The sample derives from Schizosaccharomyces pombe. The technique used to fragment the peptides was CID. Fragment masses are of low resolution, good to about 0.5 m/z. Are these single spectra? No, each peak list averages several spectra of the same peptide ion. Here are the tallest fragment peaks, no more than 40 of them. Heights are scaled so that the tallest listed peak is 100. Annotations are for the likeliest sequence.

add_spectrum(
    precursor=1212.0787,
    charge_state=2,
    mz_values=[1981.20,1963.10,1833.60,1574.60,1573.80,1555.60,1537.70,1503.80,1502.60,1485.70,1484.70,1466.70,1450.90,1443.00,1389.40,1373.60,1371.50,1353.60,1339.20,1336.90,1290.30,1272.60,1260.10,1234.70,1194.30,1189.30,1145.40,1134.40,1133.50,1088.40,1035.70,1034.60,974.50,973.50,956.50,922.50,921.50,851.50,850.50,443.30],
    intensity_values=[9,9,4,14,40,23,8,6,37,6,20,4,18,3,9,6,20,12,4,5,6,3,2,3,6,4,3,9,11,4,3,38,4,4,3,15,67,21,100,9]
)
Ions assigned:
y4 443.30
y7 850.50
y8 921.50
y9 1034.60
y10 1133.50
y11 1234.70
y13 1450.90
b8 973.50
b9 1088.40
b10 1189.30
b12 1389.40
b13 1502.60
b14 1573.80
b17 1981.20
b8-NH3 956.50
b11-H2O 1272.60
b12-H2O 1371.50
b13-H2O 1484.70
b14-H2O 1555.60
b17-H2O 1963.10
y7 M+1 851.50
y8 M+1 922.50
y9 M+1 1035.70
y10 M+1 1134.40
b13-H2O M+1 1485.70
Call: ELEEDEEVDTTVIAPYFPAQK
Conf.: high
Modified residues: none
Monoisotopic mass: 2422.1428 Da
Protein's organism: Schizosaccharomyces pombe